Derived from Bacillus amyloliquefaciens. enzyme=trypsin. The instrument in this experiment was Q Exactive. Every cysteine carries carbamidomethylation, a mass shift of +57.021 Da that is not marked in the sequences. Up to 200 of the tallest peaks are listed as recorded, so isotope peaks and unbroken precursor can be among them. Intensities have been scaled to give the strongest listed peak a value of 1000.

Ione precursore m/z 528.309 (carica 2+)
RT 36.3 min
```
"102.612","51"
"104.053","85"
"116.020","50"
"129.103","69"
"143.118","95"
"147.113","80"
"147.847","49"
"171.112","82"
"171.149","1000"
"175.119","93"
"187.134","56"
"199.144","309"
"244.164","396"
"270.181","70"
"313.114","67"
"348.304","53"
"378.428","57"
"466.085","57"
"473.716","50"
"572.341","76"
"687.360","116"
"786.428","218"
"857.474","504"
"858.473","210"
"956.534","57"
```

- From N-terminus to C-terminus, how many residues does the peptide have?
  Peptide length = 10 residues.

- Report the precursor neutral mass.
  1054.603 Da, where the mass equals 2 times (m/z − 1.00728).

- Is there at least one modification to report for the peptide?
  No, there is none to report.

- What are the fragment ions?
  147.113 → y1 +K
244.164 → y2 +P
572.341 → y5 +QSL
687.360 → y6 +D
786.428 → y7 +V
857.474 → y8 +A
956.534 → y9 +V
199.144 → b2 +VV
270.181 → b3 +A
129.103 → y1-H2O
171.149 → a2
143.118 → int VA-CO
171.112 → int VA
858.473 → y8 13C

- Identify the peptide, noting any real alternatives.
  VVAVDQSLPK
Match confidence: 0.99

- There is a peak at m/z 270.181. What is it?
  That's b3 at m/z 270.181, in other words the first 3 residues (VVA), charge 1+.